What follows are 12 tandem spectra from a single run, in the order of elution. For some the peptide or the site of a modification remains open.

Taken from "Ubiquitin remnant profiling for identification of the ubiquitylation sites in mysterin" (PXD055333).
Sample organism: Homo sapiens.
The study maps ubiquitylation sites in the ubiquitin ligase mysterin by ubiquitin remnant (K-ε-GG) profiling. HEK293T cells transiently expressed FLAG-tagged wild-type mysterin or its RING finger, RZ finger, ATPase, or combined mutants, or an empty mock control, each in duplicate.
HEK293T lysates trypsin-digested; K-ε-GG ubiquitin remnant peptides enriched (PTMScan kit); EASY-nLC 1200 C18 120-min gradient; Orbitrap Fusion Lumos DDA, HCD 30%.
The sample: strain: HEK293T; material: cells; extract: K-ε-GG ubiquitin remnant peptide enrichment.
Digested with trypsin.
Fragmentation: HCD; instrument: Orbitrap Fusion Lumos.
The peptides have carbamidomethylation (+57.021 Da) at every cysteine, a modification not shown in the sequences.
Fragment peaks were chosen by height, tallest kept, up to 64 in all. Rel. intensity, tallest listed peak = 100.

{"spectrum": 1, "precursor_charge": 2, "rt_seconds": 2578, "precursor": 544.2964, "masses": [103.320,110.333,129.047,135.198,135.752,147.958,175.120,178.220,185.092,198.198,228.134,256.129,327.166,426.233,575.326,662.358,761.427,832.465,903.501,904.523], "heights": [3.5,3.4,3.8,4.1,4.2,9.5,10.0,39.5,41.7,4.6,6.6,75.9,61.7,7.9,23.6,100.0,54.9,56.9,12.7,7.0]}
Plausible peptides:
1. [Acetyl]-AAAAVSSAK[GG]R (confidence 0.99)
Explained intensity: 85%
Cleavages seen: 6 of 9
Peak assignments:
ion	m/z
y1	175.120
b2	185.092
a3	228.134
b3	256.129
b4	327.166
b5	426.233
y4	575.326
y5	662.358
y6	761.427
y7	832.465
y8	903.501

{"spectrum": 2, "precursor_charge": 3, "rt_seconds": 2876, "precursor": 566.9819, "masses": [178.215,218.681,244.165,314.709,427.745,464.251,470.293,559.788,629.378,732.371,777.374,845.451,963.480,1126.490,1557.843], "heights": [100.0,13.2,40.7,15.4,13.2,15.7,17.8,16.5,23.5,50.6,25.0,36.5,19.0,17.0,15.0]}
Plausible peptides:
1. KGQNLAK[GG]ITQQMPK (confidence 0.50)
2. K[GG]GQNLAKITQQMPK (confidence 0.10)
Too few site-determining ions to place the modification firmly.
Peak assignments, taking the likeliest candidate:
ion	m/z
y2	244.165
b7++	427.745
y6	732.371
y7	845.451

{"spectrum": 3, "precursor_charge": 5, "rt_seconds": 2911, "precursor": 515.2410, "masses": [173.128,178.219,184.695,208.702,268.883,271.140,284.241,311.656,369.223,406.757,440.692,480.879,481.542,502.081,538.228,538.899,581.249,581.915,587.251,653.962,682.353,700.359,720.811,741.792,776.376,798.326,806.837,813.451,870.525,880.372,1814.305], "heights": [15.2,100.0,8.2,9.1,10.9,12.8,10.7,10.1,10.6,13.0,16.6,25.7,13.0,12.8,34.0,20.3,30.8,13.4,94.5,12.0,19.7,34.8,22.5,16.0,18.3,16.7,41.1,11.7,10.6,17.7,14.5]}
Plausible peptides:
1. LK[GG]EQSIFGDHRDEEEETHMK (confidence 0.90)
Explained intensity: 47%
Cleavages seen: 5 of 19
Peak assignments:
ion	m/z
y11+++	480.879
y13+++	538.228
y14+++	587.251
y16+++	653.962
b5-H2O	682.353
b5	700.359
y11++	720.811
y13-NH3++	798.326
y13++	806.837
b6	813.451
y14++	880.372

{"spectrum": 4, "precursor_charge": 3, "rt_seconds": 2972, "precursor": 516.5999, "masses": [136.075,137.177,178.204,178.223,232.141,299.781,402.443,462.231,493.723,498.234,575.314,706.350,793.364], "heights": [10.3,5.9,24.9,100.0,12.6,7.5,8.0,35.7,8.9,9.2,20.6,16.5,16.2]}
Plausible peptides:
1. AEK[GG]IASQMITEGR (confidence 0.90)
Explained intensity: 31%
Cleavages seen: 4 of 12
Peak assignments:
ion	m/z
y2	232.141
y4	462.231
y5	575.314
y6	706.350

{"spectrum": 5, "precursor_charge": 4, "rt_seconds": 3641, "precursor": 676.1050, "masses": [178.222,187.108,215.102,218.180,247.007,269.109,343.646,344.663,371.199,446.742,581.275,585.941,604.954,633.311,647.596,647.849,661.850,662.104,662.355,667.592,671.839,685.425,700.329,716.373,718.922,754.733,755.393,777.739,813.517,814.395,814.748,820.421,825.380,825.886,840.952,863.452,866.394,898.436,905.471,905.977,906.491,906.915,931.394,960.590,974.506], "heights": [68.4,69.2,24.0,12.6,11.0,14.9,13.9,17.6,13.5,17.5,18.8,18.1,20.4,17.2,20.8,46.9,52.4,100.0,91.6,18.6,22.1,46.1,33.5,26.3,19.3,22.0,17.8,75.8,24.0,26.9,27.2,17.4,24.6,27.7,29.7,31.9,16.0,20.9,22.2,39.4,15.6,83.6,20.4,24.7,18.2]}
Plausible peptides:
1. K[GG]QALAEHEDELPEHFKPSQLIK (confidence 0.99)
Explained intensity: 32%
Cleavages seen: 11 of 21
Peak assignments:
ion	m/z
b2	371.199
b7++	446.742
b14+++	581.275
prec-NH3++++	671.839
y6	685.425
y18+++	716.373
y12++	718.922
b6	755.393
y20+++	777.739
y7	813.517
b20+++	814.748
y21+++	820.421
y14++	840.952
y15++	905.471
y15++ M+1	905.977
y8	960.590

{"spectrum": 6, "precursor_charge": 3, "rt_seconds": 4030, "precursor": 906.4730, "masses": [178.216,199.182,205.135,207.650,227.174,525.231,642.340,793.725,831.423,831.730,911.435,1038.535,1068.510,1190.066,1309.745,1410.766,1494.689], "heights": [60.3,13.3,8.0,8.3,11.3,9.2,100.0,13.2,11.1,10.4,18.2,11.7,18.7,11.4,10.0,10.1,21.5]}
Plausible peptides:
1. LLLK[GG]SSGQSAQLLSHEPGDPPCLR (confidence 0.60)
Peak assignments:
ion	m/z
a2	199.182
b2	227.174
y5	642.340
y8	911.435
b19++	1038.535
y20++	1068.510

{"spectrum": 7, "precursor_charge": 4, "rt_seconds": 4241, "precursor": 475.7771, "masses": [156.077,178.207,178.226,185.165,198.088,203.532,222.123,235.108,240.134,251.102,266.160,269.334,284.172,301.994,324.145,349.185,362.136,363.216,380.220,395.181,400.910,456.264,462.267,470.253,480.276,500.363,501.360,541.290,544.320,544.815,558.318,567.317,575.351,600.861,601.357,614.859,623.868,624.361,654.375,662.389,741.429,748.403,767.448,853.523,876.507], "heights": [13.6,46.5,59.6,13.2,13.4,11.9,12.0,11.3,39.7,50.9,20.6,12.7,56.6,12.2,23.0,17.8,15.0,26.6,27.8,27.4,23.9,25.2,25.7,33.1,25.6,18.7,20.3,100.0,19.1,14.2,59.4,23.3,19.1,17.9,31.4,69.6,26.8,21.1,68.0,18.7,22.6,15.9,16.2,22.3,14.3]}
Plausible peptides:
1. EKKPLKFDFLLAWHK (confidence 0.90)
Explained intensity: 48%
Cleavages seen: 5 of 14
Peak assignments:
ion	m/z
b2-H2O	240.134
y2-H2O	266.160
y2	284.172
int WH	324.145
int AWH	395.181
y3	470.253
y4	541.290
b9-H2O++	558.318
b9++	567.317
b10-H2O++	614.859
b10++	623.868
y5	654.375
int PLKFDF	748.403
y6	767.448
b7-H2O	853.523

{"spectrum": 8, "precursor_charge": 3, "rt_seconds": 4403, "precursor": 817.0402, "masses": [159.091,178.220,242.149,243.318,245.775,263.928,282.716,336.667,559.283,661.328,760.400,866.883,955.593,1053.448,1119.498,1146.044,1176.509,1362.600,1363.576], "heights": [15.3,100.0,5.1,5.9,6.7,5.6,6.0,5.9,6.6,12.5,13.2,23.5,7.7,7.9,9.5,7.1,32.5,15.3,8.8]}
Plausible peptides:
1. GTPLYGQPSWWGDDEVDEK[GG]R (confidence 0.90)
Explained intensity: 44%
Cleavages seen: 7 of 19
Peak assignments:
ion	m/z
immonium W	159.091
y4	661.328
y5	760.400
y13++	866.883
y8	1119.498
y18++	1146.044
y9	1176.509
y10	1362.600

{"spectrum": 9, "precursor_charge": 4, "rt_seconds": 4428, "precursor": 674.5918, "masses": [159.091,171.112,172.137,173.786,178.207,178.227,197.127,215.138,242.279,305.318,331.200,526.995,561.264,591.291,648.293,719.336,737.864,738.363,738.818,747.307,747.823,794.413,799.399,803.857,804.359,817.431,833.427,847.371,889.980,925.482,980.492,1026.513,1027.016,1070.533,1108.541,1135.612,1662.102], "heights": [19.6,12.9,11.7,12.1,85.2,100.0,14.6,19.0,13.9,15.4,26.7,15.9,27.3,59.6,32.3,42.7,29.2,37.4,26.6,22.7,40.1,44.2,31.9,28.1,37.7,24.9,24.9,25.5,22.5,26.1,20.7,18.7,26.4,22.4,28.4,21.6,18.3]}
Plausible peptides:
1. MRLESLSYQLSGLQK[GG]QASAAEDR (confidence 0.90)
Explained intensity: 29%
Cleavages seen: 7 of 22
Peak assignments:
ion	m/z
y5	561.264
y6	648.293
y7	719.336
y13++	737.864
y13++ M+1	738.363
y14++	794.413
b7-H2O	799.399
b7	817.431
b8	980.492
b9	1108.541

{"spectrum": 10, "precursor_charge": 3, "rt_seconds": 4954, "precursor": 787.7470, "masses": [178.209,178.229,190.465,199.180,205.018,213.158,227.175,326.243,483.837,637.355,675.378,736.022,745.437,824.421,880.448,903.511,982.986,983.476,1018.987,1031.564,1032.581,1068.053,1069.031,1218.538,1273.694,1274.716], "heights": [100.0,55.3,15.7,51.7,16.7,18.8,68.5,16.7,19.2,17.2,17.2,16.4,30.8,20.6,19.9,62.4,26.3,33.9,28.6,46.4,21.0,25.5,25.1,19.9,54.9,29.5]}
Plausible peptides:
1. ILVAGDSMDSVK[GG]QSAALCLLR (confidence 0.90)
Explained intensity: 46%
Cleavages seen: 7 of 20
Peak assignments:
ion	m/z
a2	199.180
int LV	213.158
b2	227.175
b3	326.243
y10++	637.355
y6	745.437
y8	903.511
y17++	982.986
y9	1031.564
y10	1273.694

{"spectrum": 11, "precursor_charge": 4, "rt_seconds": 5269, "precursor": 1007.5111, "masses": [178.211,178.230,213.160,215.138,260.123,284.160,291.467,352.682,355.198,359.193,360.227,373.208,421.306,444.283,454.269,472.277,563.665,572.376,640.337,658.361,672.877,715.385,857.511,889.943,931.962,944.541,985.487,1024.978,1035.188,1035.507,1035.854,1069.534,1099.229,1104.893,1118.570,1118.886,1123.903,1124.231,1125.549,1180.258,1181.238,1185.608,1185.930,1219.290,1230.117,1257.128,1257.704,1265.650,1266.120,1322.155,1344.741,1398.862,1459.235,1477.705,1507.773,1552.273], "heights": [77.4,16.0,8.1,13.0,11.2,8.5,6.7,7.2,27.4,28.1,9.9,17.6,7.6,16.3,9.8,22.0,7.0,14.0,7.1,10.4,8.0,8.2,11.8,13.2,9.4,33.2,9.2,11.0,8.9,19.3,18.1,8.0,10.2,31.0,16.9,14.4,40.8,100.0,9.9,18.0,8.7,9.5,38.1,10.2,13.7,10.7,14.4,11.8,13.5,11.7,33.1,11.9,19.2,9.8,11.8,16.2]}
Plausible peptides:
1. ITSAVWGPLGECIIAGHESGELNQYSAK[GG]SGEVLVNVK (confidence 0.90)
Explained intensity: 59%
Cleavages seen: 14 of 36
Peak assignments:
ion	m/z
int VL	213.160
b2	215.138
int TSA	260.123
b3-H2O	284.160
b4-H2O	355.198
int TSAV	359.193
y3	360.227
b4	373.208
a5	444.283
b5-H2O	454.269
b5	472.277
y5	572.376
b6-H2O	640.337
b6	658.361
y12++	672.877
b7	715.385
y8	857.511
y9	944.541
y30+++	1104.893
y31+++	1123.903
y31+++ M+1	1124.231
y32+++	1185.930
y22++	1230.117
y23-NH3++	1257.128
y11	1257.704
y23++	1265.650
y24++	1322.155
y12	1344.741

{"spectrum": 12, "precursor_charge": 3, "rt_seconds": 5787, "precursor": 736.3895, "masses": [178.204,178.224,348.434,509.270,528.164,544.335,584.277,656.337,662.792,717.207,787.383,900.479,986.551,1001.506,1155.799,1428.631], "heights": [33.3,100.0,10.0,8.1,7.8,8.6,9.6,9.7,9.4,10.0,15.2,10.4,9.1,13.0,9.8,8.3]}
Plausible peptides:
1. QLGAHSPSTLLTTLMFFNTK (confidence 0.90)
Explained intensity: 17%
Cleavages seen: 4 of 19
Peak assignments:
ion	m/z
y4	509.270
y5	656.337
y6	787.383
y8	1001.506